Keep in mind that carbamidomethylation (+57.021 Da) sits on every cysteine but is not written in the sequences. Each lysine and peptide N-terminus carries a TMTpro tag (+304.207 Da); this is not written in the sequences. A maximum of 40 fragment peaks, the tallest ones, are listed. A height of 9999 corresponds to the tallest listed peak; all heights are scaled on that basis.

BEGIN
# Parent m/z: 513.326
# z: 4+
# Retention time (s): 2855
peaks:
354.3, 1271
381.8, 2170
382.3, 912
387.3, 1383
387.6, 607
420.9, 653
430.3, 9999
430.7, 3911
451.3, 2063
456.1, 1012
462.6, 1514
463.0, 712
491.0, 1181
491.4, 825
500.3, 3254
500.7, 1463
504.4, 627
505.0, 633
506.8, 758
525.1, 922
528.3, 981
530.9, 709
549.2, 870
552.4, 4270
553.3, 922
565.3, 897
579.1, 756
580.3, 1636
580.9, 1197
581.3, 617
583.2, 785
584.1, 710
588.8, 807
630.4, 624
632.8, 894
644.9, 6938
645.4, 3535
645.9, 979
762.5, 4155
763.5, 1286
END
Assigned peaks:
  451.3 y1
  552.4 y2
  762.5 y4
  491.4 b2
  530.9 b4^2+
  580.3 b5^2+
  644.9 b6^2+
  430.3 b6^3+
  500.3 b8^3+
  553.3 y2 isotope
  763.5 y4 isotope
Call: SVHKVEPITK (0.99)
PTMs: only the fixed ones | Chemical formula: C75[13C]21H163N17[15N]6O24 | Share of listed intensity explained: 52% | Backbone bonds with an ion: 6 of 9 | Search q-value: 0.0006

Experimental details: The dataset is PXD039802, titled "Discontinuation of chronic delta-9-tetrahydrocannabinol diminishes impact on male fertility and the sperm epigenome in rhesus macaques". The sample was taken from Macaca mulatta. The sample: run type: fraction series; material: seminal fluid; mixed conditions: pre-THC, moderate THC, heavy THC and post-discontinuation samples plus pooled reference. Proteins were digested with trypsin. The data come from Orbitrap Fusion. Low-resolution MS/MS; allow 0.5 m/z on fragment masses.